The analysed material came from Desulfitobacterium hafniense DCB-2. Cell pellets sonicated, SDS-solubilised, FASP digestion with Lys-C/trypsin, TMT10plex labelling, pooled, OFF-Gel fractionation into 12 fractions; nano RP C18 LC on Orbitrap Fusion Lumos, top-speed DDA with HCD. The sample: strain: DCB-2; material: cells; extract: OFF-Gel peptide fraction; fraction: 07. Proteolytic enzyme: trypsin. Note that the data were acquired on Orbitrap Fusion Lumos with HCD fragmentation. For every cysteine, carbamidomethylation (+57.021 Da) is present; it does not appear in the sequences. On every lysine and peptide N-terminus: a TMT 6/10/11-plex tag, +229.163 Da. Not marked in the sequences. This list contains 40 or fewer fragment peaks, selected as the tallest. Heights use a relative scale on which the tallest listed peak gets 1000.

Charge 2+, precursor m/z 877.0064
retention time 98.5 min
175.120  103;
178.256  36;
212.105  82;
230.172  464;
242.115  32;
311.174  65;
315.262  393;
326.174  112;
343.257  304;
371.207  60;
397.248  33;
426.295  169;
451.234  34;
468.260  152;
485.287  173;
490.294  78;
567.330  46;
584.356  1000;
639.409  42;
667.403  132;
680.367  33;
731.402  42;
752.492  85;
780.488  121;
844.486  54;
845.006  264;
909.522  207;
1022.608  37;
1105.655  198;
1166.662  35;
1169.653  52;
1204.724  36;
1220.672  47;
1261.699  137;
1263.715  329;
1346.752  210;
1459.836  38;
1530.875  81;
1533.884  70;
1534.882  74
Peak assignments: 175.120 [y1 +R], 485.287 [y4 +PNV], 584.356 [y5 +V], 909.522 [y8 +PLD], 1022.608 [y9 +I], 1166.662 [y11 +GS], 1263.715 [y12 +P], 343.257 [b1 +I], 490.294 [b2 +M(+15.99)], 731.402 [b5 +PGS], 844.486 [b6 +I], 1169.653 [b9 +PLD], 371.207 [y3-NH3], 468.260 [y4-NH3], 567.330 [y5-NH3], 1346.752 [y13-CH4SO], 426.295 [b2-CH4SO], 667.403 [b5-CH4SO], 780.488 [b6-CH4SO], 1105.655 [b9-CH4SO], 1204.724 [b10-CH4SO], 315.262 [a1], 845.006 [prec-CH4SO^2], 212.105 [internal-PN], 242.115 [internal-PGS], 311.174 [internal-VPN], 326.174 [internal-PLD], 230.172 [intact tag]
Best match: IM(+15.99)PGSIPLDVPNVR
Estimated confidence: high
Monoisotopic mass: 1751.9807 Da; Matched intensity: 87%; Backbone bonds with an ion: 8 of 13; Measured neutral mass: 1751.998 Da; Peptide ends: one end was not made by the enzyme; Order not fixed by the main ion series: G4-S5, P7-D9, P11-V13